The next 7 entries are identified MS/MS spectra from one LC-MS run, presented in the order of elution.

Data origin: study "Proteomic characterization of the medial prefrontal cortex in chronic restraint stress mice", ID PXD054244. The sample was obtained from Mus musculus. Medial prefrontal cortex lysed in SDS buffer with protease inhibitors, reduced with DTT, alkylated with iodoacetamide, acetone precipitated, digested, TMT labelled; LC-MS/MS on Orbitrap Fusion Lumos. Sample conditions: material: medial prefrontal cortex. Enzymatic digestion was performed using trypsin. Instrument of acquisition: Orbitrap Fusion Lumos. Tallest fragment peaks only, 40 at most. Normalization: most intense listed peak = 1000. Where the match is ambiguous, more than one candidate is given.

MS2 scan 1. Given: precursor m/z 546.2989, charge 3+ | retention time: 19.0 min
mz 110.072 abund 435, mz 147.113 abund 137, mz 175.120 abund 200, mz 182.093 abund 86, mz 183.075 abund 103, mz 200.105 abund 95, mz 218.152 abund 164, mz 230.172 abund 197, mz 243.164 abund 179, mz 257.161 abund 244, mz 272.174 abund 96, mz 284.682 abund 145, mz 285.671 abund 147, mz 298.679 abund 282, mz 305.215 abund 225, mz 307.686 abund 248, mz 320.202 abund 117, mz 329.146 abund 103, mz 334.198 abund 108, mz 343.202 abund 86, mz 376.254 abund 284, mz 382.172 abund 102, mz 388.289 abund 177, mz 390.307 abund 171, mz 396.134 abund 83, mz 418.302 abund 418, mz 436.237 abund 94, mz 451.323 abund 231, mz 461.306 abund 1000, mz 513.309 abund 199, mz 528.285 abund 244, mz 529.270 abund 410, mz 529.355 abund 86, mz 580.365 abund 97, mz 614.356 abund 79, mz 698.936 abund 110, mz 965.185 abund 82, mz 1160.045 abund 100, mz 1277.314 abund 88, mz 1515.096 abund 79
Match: [+304.2071]-AHTAEGGEEK[+304.2071]
Reliability: firm, 99%
Order not fixed by the main ion series: E5-G6, G7-E8
Labelled peaks:
110.072,imm(H)
529.270,b8^2
376.254,b1
298.679,b3-H2O^2
307.686,b3^2
257.161,b2^2
451.323,y1
305.215,tag ion
513.309,b2
334.198,b4-H2O^2
580.365,y2
436.237,b6^2
343.202,b4^2
614.356,b3

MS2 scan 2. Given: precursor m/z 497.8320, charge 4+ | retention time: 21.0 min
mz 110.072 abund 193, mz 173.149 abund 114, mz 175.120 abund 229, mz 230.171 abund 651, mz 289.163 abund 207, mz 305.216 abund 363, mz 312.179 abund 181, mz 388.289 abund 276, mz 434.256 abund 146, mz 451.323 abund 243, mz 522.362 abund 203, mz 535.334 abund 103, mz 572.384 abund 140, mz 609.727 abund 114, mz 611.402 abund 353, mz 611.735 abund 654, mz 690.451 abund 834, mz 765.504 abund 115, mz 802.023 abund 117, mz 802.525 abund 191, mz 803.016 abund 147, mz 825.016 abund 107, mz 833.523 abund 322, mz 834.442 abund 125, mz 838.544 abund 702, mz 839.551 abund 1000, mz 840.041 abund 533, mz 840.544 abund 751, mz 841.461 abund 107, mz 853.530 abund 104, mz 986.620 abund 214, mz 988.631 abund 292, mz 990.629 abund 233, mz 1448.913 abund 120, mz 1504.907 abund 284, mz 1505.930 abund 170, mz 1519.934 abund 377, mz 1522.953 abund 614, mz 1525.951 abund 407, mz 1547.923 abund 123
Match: [+304.2071]-EK[+304.2071]K[+304.2071]PAAK[+304.2071]
Reliability: good, 90%
Protein match: Large ribosomal subunit protein eL6 (Rpl6, P47911) | Species: Mus musculus | Order not fixed by the main ion series: P4-A5
Labelled peaks:
690.451,y4
305.216,tag ion
451.323,y1
522.362,y2
434.256,b1
1448.913,b5-H2O

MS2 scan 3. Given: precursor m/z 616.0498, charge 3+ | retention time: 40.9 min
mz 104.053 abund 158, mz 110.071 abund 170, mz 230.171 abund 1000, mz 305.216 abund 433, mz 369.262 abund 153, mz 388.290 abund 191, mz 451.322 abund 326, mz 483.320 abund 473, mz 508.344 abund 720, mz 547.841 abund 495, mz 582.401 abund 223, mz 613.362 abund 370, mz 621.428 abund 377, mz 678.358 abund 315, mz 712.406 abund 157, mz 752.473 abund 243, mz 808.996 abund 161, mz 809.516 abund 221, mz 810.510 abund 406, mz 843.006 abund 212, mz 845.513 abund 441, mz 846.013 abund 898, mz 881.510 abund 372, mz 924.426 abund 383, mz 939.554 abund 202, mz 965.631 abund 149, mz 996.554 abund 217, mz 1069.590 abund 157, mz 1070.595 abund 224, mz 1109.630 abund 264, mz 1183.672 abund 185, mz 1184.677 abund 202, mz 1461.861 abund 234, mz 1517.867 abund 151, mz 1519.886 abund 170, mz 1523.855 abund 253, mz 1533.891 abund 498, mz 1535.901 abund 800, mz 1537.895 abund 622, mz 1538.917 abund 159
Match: [+304.2071]-K[+304.2071]LDEMLGK[+304.2071]
Reliability: firm, 99%
Protein match: Small integral membrane protein 12 (Smim12, Q78RX3) | Species: Mus musculus | Order not fixed by the main ion series: L2-D3
Labelled peaks:
508.344,y2
547.841,b4^2
483.320,b3^2
305.216,tag ion
621.428,y3
881.510,y5
613.362,b5^2
451.322,y1
1109.630,y7
752.473,y4
104.053,imm(M)
369.262,b1^2
965.631,b3

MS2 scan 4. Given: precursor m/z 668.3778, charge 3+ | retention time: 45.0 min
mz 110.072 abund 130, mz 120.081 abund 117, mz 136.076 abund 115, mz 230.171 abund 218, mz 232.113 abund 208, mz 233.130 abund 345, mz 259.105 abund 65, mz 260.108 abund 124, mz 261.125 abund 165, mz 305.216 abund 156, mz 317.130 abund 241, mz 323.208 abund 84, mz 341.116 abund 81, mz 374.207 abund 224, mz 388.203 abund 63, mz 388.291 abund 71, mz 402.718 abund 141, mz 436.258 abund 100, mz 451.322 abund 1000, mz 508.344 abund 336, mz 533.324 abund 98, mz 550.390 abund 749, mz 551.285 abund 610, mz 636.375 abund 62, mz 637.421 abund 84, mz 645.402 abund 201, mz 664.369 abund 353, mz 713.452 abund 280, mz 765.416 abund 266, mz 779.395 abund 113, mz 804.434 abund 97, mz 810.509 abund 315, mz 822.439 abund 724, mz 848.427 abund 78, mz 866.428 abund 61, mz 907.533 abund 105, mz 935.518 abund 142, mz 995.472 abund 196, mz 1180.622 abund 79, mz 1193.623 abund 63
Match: [+304.2071]-MDITGLSGNPYVK[+304.2071]
Reliability: firm, 99%
Protein match: Synaptotagmin-11 (Syt11, Q9R0N3) | Species: Mus musculus | Order not fixed by the main ion series: S7-N9
Labelled peaks:
451.322,y1
550.390,y2
822.439,b5
551.285,b2
664.369,b3
233.130,PY-CO internal
810.509,y4
713.452,y3
765.416,b4
261.125,PY internal
305.216,tag ion
935.518,b6
136.076,imm(Y)
907.533,y5-NH3
436.258,b1
804.434,b5-H2O
259.105,SGN internal
1193.623,b9
636.375,a3

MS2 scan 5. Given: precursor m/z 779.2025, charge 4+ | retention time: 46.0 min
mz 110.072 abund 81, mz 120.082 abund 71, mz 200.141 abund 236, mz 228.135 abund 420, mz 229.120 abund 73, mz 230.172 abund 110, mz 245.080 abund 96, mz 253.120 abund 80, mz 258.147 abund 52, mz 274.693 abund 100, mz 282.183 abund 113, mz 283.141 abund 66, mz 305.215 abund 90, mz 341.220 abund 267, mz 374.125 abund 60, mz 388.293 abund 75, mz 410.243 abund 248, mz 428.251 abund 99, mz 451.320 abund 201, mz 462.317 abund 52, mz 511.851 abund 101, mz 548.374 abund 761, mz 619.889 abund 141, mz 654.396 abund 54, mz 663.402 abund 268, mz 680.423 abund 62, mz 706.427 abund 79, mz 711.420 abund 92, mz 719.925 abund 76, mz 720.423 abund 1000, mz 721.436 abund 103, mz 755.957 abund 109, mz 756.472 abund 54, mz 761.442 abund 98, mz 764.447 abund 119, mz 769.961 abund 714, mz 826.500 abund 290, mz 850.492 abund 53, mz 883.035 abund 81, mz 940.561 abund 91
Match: [+304.2071]-K[+304.2071]VSVSESNVLLDEEVLTDPK[+304.2071]
Reliability: firm, 99%
Protein match: Neurofibromin (Nf1, Q04690) | Species: Mus musculus | Order not fixed by the main ion series: K1-S3, S5-E6, S7-N8, E13-L16
Labelled peaks:
720.423,b8^2
548.374,y2
769.961,b9^2
826.500,b10^2
663.402,y3
451.320,y1
619.889,b6^2
764.447,y4
511.851,b4^2
274.693,y2^2
761.442,b9-NH3^2
711.420,b8-H2O^2
940.561,b12^2
305.215,tag ion
883.035,b11^2
229.120,LD internal
654.396,b7-H2O^2
462.317,b3^2

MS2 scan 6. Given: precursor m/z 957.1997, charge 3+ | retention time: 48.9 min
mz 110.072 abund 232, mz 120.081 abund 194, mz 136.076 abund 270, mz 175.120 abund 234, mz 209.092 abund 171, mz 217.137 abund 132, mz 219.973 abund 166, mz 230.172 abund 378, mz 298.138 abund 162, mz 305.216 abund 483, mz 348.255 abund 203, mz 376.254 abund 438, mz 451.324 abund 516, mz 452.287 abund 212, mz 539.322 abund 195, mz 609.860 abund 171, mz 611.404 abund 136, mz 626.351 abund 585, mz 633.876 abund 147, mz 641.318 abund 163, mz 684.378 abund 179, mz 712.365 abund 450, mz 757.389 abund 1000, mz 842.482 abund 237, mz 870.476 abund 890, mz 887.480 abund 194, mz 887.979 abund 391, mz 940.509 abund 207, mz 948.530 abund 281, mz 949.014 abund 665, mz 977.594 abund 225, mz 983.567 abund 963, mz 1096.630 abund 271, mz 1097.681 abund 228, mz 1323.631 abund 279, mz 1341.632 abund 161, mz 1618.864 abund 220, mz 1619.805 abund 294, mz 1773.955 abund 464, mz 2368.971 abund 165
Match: [+304.2071]-AYSMILLPAEEEAAVGTRPDK[+304.2071]
Reliability: good, 90%
Protein match: Capping protein, Arp2/3 and myosin-I linker protein 2 (Carmil2, Q3V3V9) | Species: Mus musculus | Order not fixed by the main ion series: P8-E12, A13-V15, G16-D20
Labelled peaks:
757.389,b4
983.567,b6
870.476,b5
626.351,b3
451.324,y1
305.216,tag ion
1773.955,y14
376.254,b1
887.979,y14^2 13C
1096.630,b7
136.076,imm(Y)
842.482,a5
977.594,y6
348.255,a1
539.322,b2
887.480,y14^2
609.860,y9^2

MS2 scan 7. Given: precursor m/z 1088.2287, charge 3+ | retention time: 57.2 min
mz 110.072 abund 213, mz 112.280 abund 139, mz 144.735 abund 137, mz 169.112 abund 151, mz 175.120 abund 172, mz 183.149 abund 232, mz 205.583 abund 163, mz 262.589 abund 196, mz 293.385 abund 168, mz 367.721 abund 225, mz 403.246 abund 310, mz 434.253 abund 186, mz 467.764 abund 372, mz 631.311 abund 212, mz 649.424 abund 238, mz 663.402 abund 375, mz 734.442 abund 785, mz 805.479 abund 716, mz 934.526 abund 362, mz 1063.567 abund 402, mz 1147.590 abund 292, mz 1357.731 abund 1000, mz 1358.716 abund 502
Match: [+304.2071]-VSTAAAEETDIDAVEVPLPGNDILEFSR
Reliability: good, 90%
Protein match: Carboxyl-terminal PDZ ligand of neuronal nitric oxide synthase protein (Nos1ap, Q9D3A8) | Species: Mus musculus | Order not fixed by the main ion series: V1-A4, T9-V16, P17-L18, P19-S27
Labelled peaks:
1357.731,y12
734.442,b5
805.479,b6
1063.567,b8
663.402,b4
934.526,b7
1147.590,y10
175.120,y1